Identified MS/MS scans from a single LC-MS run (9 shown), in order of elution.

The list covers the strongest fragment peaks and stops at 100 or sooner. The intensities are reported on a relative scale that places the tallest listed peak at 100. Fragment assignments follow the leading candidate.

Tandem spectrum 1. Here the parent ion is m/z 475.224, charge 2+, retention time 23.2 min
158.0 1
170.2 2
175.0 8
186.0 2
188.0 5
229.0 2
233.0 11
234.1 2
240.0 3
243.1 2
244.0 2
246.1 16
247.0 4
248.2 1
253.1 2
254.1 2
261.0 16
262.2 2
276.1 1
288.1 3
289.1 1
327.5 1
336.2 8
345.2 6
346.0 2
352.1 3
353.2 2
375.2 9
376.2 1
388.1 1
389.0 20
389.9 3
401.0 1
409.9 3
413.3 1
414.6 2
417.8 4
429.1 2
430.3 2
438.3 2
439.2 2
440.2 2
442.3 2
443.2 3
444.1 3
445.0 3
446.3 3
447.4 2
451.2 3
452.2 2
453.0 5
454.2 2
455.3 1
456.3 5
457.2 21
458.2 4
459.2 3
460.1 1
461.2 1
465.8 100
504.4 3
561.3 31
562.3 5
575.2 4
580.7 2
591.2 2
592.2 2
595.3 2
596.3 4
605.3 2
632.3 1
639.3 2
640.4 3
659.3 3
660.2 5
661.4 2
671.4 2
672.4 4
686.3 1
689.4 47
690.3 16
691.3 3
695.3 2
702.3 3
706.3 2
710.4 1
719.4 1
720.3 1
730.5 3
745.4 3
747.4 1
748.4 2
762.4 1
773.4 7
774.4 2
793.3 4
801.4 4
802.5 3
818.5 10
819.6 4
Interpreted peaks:
y1 +R: 175.0
y2 +I: 288.1
y3 +S: 375.2
y5 +GE: 561.3
y6 +Q: 689.4
y7 +E: 818.5
b2 +ME: 261.0
b3 +Q: 389.0
b5 +GE: 575.2
y6-H2O: 671.4
y6-H2O^2: 336.2
a2: 233.0
prec-H2O^2: 465.8
y3 iso1: 376.2
b3 iso1: 389.9
y5 iso1: 562.3
y6 iso1: 690.3
y7 iso1: 819.6
Best match: MEQGESIR
Estimated probability: 99%
Elemental formula: C37H64N12O15S | Share of listed intensity explained: 56% | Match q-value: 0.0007 | Species: Thermaerobacillus caldiproteolyticus | Observed mass: 948.433 Da | Order not fixed by the main ion series: G4-E5

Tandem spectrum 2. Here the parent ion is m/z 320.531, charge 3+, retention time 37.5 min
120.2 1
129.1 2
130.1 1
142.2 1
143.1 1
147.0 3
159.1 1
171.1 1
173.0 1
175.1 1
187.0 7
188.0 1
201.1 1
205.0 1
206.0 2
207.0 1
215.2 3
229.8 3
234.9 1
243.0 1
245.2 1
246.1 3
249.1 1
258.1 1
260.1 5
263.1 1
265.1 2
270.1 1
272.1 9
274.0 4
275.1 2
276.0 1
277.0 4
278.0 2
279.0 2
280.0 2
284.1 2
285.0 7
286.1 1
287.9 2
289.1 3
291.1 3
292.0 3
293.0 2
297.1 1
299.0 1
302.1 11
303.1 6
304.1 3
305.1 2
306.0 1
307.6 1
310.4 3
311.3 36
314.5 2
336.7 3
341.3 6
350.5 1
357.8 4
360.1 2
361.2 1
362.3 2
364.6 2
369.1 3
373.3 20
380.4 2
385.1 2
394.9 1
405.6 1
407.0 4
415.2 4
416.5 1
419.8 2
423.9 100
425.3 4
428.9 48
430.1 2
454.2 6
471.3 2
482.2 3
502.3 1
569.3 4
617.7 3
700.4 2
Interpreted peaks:
y2 +LK: 260.1
y3 +L: 373.3
y7^2: 423.9
b2 +LT: 215.2
b4^2 +KD: 229.8
y1-H2O: 129.1
Best match: LTKDELLK
Estimated probability: 99%
Elemental formula: C43H78N10O14 | Share of listed intensity explained: 33% | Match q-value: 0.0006 | Species: Thermaerobacillus caldiproteolyticus | Observed mass: 958.571 Da | Order not fixed by the main ion series: K3-D4, L7-K8

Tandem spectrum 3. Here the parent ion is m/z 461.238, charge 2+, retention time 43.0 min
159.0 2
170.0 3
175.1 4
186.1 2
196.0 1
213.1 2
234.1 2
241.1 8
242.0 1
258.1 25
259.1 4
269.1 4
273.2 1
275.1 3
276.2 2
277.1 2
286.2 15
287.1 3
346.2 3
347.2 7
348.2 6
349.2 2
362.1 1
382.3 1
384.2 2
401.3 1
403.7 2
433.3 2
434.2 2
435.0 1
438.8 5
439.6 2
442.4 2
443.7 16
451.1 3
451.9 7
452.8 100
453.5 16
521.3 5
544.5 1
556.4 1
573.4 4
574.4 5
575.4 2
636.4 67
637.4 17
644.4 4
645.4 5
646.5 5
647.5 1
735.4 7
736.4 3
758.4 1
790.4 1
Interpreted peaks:
y2 +SK: 234.1
y3 +L: 347.2
y5 +SS: 521.3
y6 +D: 636.4
y7 +V: 735.4
b2 +WV: 286.2
a2: 258.1
y6 iso1: 637.4
y7 iso1: 736.4
Best match: WVDSSLSK
Estimated probability: 99%
Elemental formula: C41H64N10O14 | Share of listed intensity explained: 38% | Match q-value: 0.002 | Species: Thermaerobacillus caldiproteolyticus | Observed mass: 920.461 Da | Order not fixed by the main ion series: S7-K8

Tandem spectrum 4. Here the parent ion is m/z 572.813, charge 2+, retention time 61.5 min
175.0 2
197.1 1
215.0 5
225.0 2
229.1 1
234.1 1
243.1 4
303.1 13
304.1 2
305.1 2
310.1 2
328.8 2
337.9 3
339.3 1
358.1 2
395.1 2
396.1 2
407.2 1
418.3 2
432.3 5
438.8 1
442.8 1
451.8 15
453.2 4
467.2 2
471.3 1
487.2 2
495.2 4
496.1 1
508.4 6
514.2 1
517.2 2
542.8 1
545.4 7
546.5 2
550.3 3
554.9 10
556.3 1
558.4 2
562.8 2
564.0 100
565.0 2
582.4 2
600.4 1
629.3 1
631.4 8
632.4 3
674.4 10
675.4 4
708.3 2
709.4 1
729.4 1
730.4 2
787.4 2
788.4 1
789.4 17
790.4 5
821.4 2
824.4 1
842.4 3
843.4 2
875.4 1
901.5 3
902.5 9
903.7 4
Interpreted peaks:
y2 +KR: 303.1
y3 +E: 432.3
y4 +L: 545.4
y5 +E: 674.4
y6 +D: 789.4
y7 +I: 902.5
y7^2: 451.8
y8^2 +L: 508.4
b2 +EL: 243.1
b7: 842.4
b4-H2O: 453.2
prec-H2O^2: 564.0
y4 iso1: 546.5
y5 iso1: 675.4
y6 iso1: 790.4
b7 iso1: 843.4
y7 iso1: 903.7
Best match: ELIDELEKR
Estimated probability: 99%
Elemental formula: C49H85N13O18 | Share of listed intensity explained: 67% | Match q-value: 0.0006 | Species: Thermaerobacillus caldiproteolyticus | Observed mass: 1143.611 Da | Order not fixed by the main ion series: K8-R9

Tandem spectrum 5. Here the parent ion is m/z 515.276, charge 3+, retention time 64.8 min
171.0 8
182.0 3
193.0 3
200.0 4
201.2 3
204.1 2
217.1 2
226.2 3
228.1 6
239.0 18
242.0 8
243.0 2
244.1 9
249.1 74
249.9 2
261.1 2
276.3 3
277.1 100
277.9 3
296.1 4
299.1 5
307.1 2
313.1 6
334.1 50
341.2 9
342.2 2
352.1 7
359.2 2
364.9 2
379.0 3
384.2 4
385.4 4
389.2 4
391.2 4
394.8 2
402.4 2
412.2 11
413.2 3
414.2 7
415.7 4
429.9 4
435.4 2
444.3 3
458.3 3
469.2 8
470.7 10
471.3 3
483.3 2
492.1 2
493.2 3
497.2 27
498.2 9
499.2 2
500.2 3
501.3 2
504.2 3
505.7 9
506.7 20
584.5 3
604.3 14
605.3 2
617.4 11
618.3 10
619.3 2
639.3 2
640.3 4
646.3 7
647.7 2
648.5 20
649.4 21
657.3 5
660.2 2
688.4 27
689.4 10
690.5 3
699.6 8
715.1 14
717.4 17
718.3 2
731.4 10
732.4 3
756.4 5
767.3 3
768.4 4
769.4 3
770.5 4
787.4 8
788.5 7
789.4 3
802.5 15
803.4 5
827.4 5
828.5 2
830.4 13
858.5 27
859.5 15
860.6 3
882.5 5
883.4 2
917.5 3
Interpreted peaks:
y5: 604.3
y6 +L: 717.4
b2 +NE: 244.1
b6: 657.3
b7 +V: 756.4
b8 +A: 827.4
b9^2 +L: 470.7
b13^2: 699.6
b4-NH3: 412.2
b4-NH3 iso1: 413.2
y5 iso1: 605.3
y6 iso1: 718.3
b8 iso1: 828.5
Best match: NEKGDIVALSPIC(+57.02)K
Estimated probability: 90%
Elemental formula: C66H114N18O22S | Share of listed intensity explained: 11% | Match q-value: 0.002 | Species: Thermaerobacillus caldiproteolyticus | Observed mass: 1542.806 Da | Order not fixed by the main ion series: N1-E2, K3-I6, S10-C13

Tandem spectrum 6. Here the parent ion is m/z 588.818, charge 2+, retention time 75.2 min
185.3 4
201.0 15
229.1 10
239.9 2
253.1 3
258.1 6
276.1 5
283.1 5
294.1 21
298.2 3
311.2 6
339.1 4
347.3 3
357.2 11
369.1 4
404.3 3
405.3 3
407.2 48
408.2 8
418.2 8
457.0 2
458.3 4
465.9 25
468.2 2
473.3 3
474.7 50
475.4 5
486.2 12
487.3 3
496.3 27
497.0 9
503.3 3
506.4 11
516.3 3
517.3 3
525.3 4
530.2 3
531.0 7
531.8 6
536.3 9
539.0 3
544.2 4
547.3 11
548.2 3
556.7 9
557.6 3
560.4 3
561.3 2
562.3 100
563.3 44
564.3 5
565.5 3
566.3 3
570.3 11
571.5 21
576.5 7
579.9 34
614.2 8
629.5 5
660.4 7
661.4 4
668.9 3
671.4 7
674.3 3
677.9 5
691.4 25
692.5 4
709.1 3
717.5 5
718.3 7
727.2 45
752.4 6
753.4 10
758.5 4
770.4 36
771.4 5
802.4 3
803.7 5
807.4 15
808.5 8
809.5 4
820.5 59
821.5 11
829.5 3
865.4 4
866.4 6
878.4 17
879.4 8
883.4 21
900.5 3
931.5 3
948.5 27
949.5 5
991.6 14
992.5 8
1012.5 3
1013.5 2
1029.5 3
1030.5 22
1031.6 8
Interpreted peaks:
y2 +FK: 294.1
y3 +L: 407.2
y4 +V: 506.4
y5 +G: 563.3
y6 +Q: 691.4
y7 +E: 820.5
y8 +Q: 948.5
y8^2: 474.7
b2 +DL: 229.1
b3 +Q: 357.2
b4 +E: 486.2
b5 +Q: 614.2
b6 +G: 671.4
b7 +V: 770.4
b8 +L: 883.4
b9 +F: 1030.5
y7-H2O: 802.4
y8-NH3: 931.5
y8-H2O^2: 465.9
b3-H2O: 339.1
b4-H2O: 468.2
b7-H2O: 752.4
b7-NH3: 753.4
b8-H2O: 865.4
b8-NH3: 866.4
b9-H2O: 1012.5
a2: 201.0
a4: 458.3
prec-H2O^2: 579.9
y3 iso1: 408.2
b4 iso1: 487.3
y5 iso1: 564.3
y6 iso1: 692.5
b7 iso1: 771.4
y7 iso1: 821.5
y8 iso1: 949.5
b9 iso1: 1031.6
Best match: DLQEQGVLFK
Estimated probability: 99%
Elemental formula: C53H85N13O17 | Share of listed intensity explained: 54% | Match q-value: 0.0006 | Species: Thermaerobacillus caldiproteolyticus | Observed mass: 1175.621 Da | Order not fixed by the main ion series: D1-L2

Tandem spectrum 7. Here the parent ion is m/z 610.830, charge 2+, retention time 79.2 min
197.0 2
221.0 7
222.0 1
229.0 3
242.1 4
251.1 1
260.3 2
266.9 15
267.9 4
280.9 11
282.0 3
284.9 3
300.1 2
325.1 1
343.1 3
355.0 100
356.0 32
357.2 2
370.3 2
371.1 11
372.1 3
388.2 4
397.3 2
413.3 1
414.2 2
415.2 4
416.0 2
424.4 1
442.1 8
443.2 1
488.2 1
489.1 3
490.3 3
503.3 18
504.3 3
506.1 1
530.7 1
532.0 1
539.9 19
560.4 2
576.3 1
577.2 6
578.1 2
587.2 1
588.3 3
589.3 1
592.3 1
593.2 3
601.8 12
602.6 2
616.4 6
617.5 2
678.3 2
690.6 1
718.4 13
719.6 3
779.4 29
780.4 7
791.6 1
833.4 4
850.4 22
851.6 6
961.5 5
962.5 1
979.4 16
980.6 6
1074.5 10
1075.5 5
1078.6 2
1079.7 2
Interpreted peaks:
y2 +IK: 260.3
y3 +Q: 388.2
y4 +D: 503.3
y5 +L: 616.4
y6 +Y: 779.4
y7 +A: 850.4
y8 +E: 979.4
y8^2: 490.3
y9 +V: 1078.6
y9^2: 539.9
b3 +AAV: 242.1
b4 +E: 371.1
b5 +A: 442.1
b7 +YL: 718.4
b10 +DQI: 1074.5
a4: 343.1
prec-H2O^2: 601.8
b4 iso1: 372.1
b5 iso1: 443.2
y4 iso1: 504.3
y5 iso1: 617.5
y6 iso1: 780.4
y7 iso1: 851.6
y8 iso1: 980.6
b10 iso1: 1075.5
y9 iso1: 1079.7
Best match: AAVEAYLDQIK
Estimated probability: 99%
Elemental formula: C55H89N13O18 | Share of listed intensity explained: 47% | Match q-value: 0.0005 | Species: Thermaerobacillus caldiproteolyticus | Observed mass: 1219.645 Da | Order not fixed by the main ion series: none

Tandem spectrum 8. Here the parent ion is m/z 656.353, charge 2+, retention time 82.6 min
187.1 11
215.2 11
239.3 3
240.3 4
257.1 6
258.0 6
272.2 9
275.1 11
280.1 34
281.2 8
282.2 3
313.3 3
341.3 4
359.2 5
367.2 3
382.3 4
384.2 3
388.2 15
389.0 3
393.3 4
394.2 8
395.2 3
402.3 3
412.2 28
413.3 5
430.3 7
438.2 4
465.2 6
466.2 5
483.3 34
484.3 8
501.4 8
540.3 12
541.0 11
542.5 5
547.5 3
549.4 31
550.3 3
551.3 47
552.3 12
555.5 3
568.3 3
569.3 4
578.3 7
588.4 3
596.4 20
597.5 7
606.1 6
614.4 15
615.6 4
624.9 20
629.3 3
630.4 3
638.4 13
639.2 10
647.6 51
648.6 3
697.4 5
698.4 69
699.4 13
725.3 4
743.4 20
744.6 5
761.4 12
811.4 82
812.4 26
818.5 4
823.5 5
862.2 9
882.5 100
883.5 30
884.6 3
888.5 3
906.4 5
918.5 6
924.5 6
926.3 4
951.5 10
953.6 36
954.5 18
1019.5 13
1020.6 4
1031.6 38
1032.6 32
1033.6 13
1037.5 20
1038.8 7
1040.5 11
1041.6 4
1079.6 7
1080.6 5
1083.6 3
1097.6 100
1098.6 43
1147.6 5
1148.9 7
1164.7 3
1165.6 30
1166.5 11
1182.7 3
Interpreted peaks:
y2 +QK: 275.1
y3 +L: 388.2
y4 +Y: 551.3
y5 +M(+15.99): 698.4
y6 +L: 811.4
y7 +A: 882.5
y8 +A: 953.6
y9 +S: 1040.5
y10 +G: 1097.6
y10^2: 549.4
b2 +TL: 215.2
b3 +G: 272.2
b4 +S: 359.2
b5 +A: 430.3
b6 +A: 501.4
b7 +L: 614.4
b8 +M(+15.99): 761.4
b9 +Y: 924.5
b10 +L: 1037.5
b11 +Q: 1165.6
y10-H2O: 1079.6
y10-H2O^2: 540.3
b5-H2O: 412.2
b6-H2O: 483.3
b7-H2O: 596.4
b8-H2O: 743.4
b9-H2O: 906.4
b10-H2O: 1019.5
b11-H2O: 1147.6
a2: 187.1
a5: 402.3
prec-H2O^2: 647.6
y3 iso1: 389.0
b5-H2O iso1: 413.3
b6-H2O iso1: 484.3
y4 iso1: 552.3
b7-H2O iso1: 597.5
y5 iso1: 699.4
b8-H2O iso1: 744.6
y6 iso1: 812.4
y7 iso1: 883.5
y8 iso1: 954.5
b10-H2O iso1: 1020.6
y9 iso1: 1041.6
y10 iso1: 1098.6
b11 iso1: 1166.5
Best match: TLGSAALM(+15.99)YLQK
Estimated probability: 99%
Elemental formula: C58H98N14O18S | Share of listed intensity explained: 73% | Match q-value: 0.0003 | Species: Thermaerobacillus caldiproteolyticus | Observed mass: 1310.691 Da | Order not fixed by the main ion series: T1-L2

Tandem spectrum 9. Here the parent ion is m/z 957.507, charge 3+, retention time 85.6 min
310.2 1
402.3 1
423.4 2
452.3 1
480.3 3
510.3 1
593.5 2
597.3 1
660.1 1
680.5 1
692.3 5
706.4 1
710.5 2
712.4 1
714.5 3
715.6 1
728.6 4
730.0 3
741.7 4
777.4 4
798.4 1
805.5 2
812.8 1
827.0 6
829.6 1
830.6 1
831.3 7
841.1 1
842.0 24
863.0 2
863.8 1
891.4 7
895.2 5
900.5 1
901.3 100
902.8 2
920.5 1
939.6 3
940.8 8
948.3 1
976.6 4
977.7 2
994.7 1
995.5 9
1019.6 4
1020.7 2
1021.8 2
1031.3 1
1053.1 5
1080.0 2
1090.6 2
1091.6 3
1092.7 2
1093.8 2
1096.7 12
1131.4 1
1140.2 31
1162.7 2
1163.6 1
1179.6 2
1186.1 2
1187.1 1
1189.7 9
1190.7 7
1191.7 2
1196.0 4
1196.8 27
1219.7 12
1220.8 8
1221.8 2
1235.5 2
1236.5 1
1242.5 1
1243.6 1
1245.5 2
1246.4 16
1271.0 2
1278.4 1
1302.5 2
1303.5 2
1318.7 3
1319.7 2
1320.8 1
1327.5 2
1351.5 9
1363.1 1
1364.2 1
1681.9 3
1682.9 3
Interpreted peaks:
y7: 714.5
y9 +FD: 976.6
y10 +D: 1091.6
y12 +GA: 1219.7
y13 +V: 1318.7
y14^2 +H: 728.6
y16 +PE: 1681.9
y25^2: 1302.5
y26^3 +P: 901.3
b5: 480.3
b11: 1090.6
b12 +V: 1189.7
b25^2: 1271.0
y7 iso1: 715.6
y9 iso1: 977.7
y10 iso1: 1092.7
b12 iso1: 1190.7
y12 iso1: 1220.8
y13 iso1: 1319.7
y16 iso1: 1682.9
Best match: GIPIVLSSDAHVPEHVGADFDQAIALAK
Estimated probability: 90%
Elemental formula: C129H204N34O40 | Share of listed intensity explained: 40% | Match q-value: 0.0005 | Species: Thermaerobacillus caldiproteolyticus | Observed mass: 2869.499 Da | Order not fixed by the main ion series: G1-I2, I4-V5, L6-H11, P13-E14, G17-A18, F20-D21, Q22-A25, L26-K28

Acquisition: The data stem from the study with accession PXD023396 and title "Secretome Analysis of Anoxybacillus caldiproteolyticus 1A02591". Sample from Thermaerobacillus caldiproteolyticus. Culture supernatant after 12 h at 55°C in casein medium; proteins precipitated with TCA/acetone, denatured in guanidine-HCl, reduced, alkylated, trypsin digested, ZipTip C18 desalted; LC-MS/MS on LTQ Orbitrap Elite. Proteins were digested with trypsin. Note that the data were acquired on LTQ Orbitrap Elite with CID fragmentation. Expect fragment mass errors of up to 0.5 m/z.